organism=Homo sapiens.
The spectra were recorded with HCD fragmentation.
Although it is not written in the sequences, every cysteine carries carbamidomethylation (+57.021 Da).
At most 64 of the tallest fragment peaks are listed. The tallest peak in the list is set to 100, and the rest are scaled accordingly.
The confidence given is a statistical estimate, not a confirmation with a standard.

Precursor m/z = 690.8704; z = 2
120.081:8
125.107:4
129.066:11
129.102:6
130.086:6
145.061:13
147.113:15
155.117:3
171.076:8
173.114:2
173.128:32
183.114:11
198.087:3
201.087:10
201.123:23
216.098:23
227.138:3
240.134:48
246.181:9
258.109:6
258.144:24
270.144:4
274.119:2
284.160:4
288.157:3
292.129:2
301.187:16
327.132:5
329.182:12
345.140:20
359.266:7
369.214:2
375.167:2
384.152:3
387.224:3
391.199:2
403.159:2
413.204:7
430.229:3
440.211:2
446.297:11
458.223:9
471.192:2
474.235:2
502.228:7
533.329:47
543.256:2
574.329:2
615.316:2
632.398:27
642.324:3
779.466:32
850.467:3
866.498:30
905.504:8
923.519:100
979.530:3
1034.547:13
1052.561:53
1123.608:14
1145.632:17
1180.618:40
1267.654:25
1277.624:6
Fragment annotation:
147.113: y1
246.181: y2
359.266: y3
446.297: y4
533.329: y5
632.398: y6
779.466: y7
866.498: y8
923.519: y9
1052.561: y10
1123.608: y11
1180.618: y12
1267.654: y13
201.123: b2
258.144: b3
329.182: b4
458.223: b5
129.102: y1-H2O
130.086: y1-NH3
905.504: y9-H2O
1034.547: y10-H2O
183.114: b2-H2O
240.134: b3-H2O
440.211: b5-H2O
173.128: a2
301.187: a4
430.229: a5
129.066: internal-GA
145.061: internal-SG
198.087: internal-SGA-H2O
201.087: internal-AE
216.098: internal-SGA
258.109: internal-GAE
270.144: internal-SSL-H2O
274.119: internal-GSF-H2O
288.157: internal-SSL
292.129: internal-GSF
345.140: internal-SGAE
387.224: internal-VSSL
391.199: internal-GSFV
120.081: F immonium
Candidates:
- LSGAEGSFVSSLVK (99%)
Chemical formula: C61H101N15O21; Precursor mass error: -2.5 ppm; Matched intensity: 89%; Backbone bonds with an ion: 13 of 13; Source protein: Regenerating islet-derived protein 3-alpha (REG3A, Q06141); Position in protein: 80-93; Organism: Homo sapiens; Observed mass: 1379.726 Da; Residues whose order the peaks leave open: none